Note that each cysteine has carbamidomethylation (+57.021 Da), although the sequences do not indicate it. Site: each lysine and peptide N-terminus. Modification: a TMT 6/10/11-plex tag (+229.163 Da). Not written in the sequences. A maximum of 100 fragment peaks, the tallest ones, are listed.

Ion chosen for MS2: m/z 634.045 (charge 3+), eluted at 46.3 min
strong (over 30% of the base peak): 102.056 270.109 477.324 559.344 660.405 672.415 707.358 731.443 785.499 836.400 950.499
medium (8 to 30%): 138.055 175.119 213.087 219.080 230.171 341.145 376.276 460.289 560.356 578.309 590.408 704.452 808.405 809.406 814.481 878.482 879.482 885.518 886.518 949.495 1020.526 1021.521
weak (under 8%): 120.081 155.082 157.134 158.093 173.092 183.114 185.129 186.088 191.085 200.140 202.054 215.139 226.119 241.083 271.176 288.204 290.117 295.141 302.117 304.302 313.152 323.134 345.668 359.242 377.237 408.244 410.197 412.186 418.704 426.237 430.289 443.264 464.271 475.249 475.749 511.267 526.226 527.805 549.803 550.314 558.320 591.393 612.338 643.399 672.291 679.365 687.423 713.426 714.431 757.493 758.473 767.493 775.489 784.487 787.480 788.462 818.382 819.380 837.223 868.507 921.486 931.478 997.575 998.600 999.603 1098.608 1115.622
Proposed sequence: TVELLPDGAANLTK [confident]
Chemical formula: C79[13C]8H148N18[15N]2O26
Share of listed intensity explained: 34%
Cleavages seen: 9 of 13
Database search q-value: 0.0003
Protein's organism: Rattus norvegicus
Matched peaks: 102.056 [immonium E] | 230.171 [intact tag] | 270.109 [PDG internal] | 341.145 [PDGA internal] | 376.276 [y1] | 412.186 [PDGAA internal] | 430.289 [b2] | 477.324 [y2] | 526.226 [PDGAAN internal] | 549.803 [y9-NH3^2] | 558.320 [y9^2] | 590.408 [y3] | 672.415 [b4] | 687.423 [y4-NH3] | 704.452 [y4] | 767.493 [b5-H2O] | 775.489 [y5] | 785.499 [b5] | 886.518 [y7-NH3] | 997.575 [b7] | 1098.608 [y9-NH3] | 1115.622 [y9]
Likely co-fragmented peptide: FSNEEIAM[Oxidation]ATVTALR, 3+, precursor 633.34. Ions: 175.119 [y1] | 288.204 [y2] | 359.242 [y3] | 460.289 [y4] | 464.271 [b2] | 660.405 [y6] | 707.358 [b4] | 731.443 [y7] | 836.400 [b5] | 878.482 [y8] | 1020.526 [b7]

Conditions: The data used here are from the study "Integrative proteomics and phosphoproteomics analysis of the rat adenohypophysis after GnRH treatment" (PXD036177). This one is from Rattus norvegicus. The sample: material: adenohypophysis; multiplexed conditions: negative control and GnRH (gonadorelin) treated. The digestion used trypsin. Precursors were fragmented using HCD; instrument: Q Exactive HF.